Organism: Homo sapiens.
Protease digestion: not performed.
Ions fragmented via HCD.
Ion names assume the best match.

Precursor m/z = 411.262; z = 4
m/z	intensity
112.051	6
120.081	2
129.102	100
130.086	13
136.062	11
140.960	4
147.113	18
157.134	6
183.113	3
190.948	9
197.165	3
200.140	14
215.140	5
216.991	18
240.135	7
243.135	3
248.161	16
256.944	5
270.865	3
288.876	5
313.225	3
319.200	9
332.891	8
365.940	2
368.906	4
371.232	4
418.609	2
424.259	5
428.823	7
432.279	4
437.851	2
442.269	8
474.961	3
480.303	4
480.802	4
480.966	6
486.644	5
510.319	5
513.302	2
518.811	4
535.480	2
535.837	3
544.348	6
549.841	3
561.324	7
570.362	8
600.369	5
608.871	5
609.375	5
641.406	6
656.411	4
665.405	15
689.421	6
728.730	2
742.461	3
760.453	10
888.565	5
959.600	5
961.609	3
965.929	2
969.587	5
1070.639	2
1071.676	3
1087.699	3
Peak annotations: y1-H2O (129.10), y1-NH3 (130.09), y1 (147.11), a2 (157.13), y2 (248.16), b3 (313.23), y3 (319.20), KLE internal (371.23), y4 (432.28), AKLE internal (442.27), y9²⁺ (480.30), y9²⁺ M+1 (480.80), y13³⁺ (486.64), y14³⁺ (510.32), y10-NH3²⁺ (535.84), y10²⁺ (544.35), y5 (561.32), y11²⁺ (608.87), y11²⁺ M+1 (609.38), y12-H2O²⁺ (656.41), y12²⁺ (665.41), y6 (689.42), y7-H2O (742.46), y7 (760.45), y8 (888.57), y9 (959.60), y10-NH3 (1070.64), y10 (1087.70)
Candidates: {"IAKLEKAKAKELATK": "99%"}
PTMs: none | Elemental formula: C74H136N20O21 | Theoretical neutral mass: 1641.0189 Da | Explained intensity: 61%